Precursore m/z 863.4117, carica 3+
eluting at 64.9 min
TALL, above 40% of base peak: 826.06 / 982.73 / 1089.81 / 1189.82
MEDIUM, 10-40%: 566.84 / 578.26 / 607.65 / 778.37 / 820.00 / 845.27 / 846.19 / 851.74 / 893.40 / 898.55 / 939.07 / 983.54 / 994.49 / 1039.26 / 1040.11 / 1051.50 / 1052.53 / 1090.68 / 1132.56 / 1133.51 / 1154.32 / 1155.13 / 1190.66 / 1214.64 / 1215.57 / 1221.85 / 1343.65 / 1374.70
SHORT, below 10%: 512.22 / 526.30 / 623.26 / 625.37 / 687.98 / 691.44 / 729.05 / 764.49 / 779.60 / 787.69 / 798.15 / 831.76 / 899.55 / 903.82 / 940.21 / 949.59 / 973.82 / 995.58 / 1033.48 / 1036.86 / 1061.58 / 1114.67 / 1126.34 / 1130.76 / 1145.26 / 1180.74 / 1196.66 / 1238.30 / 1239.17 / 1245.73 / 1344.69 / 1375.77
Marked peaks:
| m/z | ion |
|---|---|
| 826.06 | y22^3 |
| 982.73 | y17^2 |
| 1189.82 | y21^2 |
| 1089.81 | y19^2 |
| 1051.50 | y9 |
| 1039.26 | y18^2 |
| 1132.56 | b11 |
| 1214.64 | y10 |
| 1154.32 | y20^2 |
| 1052.53 | y9+i |
| 1215.57 | y10+i |
| 778.37 | y6 |
| 846.19 | y14^2 |
| 994.49 | y8 |
| 1374.70 | b13 |
| 1343.65 | y11 |
| 1133.51 | b11+i |
| 898.55 | b9 |
| 566.84 | b11^2 |
| 893.40 | y7 |
| 1221.85 | b22^2 |
| 939.07 | y16^2 |
| 578.26 | y4 |
| 1180.74 | y21-H2O^2 |
| 687.98 | b13^2 |
| 729.05 | y12^2 |
| 691.44 | y5 |
| 1061.58 | b10 |
| 1238.30 | y22^2 |
| 1245.73 | b12 |
| 903.82 | y15^2 |
| 526.30 | y9^2 |
| 512.22 | b5 |
| 623.26 | b12^2 |
| 798.15 | b15^2 |
| 1344.69 | y11+i |
| 625.37 | b6 |
| 1375.77 | b13+i |
| 1196.66 | y10-H2O |
| 949.59 | b18^2 |
| 995.58 | y8+i |
| 899.55 | b9+i |
| 764.49 | y13^2 |
Likeliest peptide: LPAETISADYALEYGTDSLYMHK [firm, 99%]
Modifications: none; Elemental formula: C116H174N26O39S; Precursor mass error: -0.8 ppm; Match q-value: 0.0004; Stretches of unproven order: Y20-H22

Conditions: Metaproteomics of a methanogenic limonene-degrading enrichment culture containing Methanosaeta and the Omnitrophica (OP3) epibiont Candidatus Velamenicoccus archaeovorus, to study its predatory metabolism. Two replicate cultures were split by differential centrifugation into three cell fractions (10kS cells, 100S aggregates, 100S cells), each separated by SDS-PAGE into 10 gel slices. Enzyme used for proteolysis: trypsin. How were the spectra acquired? On LTQ Orbitrap Velos, using CID. Fragment masses are of low resolution, good to about 0.5 m/z.